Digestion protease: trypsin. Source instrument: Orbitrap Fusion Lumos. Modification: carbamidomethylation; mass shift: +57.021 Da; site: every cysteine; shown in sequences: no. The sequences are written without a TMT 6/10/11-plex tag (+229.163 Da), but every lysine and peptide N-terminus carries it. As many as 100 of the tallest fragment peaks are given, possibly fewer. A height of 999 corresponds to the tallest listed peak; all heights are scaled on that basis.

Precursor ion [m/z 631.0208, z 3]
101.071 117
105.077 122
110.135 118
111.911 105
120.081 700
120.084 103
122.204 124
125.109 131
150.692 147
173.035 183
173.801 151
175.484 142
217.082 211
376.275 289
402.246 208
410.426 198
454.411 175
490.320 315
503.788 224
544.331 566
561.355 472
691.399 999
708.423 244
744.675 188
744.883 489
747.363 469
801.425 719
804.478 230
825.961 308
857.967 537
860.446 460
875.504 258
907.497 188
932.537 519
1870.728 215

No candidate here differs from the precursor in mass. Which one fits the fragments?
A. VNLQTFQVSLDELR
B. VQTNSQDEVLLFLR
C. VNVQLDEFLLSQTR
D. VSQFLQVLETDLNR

D, peptide VSQFLQVLETDLNR.

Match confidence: very strong
Assignments:
mz,ion
402.246,y(3)
747.363,y(6)
860.446,y(7)
544.331,b(3)
691.399,b(4)
804.478,b(5)
932.537,b(6)
101.071,Q immonium
120.081,F immonium